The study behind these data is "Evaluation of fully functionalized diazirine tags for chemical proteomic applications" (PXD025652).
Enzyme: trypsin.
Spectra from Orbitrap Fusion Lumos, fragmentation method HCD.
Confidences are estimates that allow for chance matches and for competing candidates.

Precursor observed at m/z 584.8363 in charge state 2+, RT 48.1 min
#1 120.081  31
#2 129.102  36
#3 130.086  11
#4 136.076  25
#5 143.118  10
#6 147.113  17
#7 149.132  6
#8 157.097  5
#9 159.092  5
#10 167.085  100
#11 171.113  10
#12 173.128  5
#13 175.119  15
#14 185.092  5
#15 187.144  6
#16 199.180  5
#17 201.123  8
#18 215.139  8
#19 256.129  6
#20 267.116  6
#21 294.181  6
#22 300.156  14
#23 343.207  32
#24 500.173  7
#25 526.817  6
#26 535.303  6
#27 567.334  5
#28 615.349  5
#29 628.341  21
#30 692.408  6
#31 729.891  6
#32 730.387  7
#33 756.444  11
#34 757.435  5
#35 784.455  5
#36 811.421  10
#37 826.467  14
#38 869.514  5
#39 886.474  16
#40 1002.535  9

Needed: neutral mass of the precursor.
In daltons, 1167.658, from (m/z − 1.00728) × 2.

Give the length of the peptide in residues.
11 amino acid residues.

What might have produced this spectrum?
VAELKGLDPAR [99%]

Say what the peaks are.
y1 175.119, y3 343.207, y6 628.341, y8 869.514, y10^2 535.303, b2 171.113, b3 300.156, b8 826.467, a2 143.118

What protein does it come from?
Malate dehydrogenase, mitochondrial (MDH2, P40926), residues 181 to 191.

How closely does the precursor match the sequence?
Since the calculated m/z is 584.8379, the error works out to -2.7 ppm.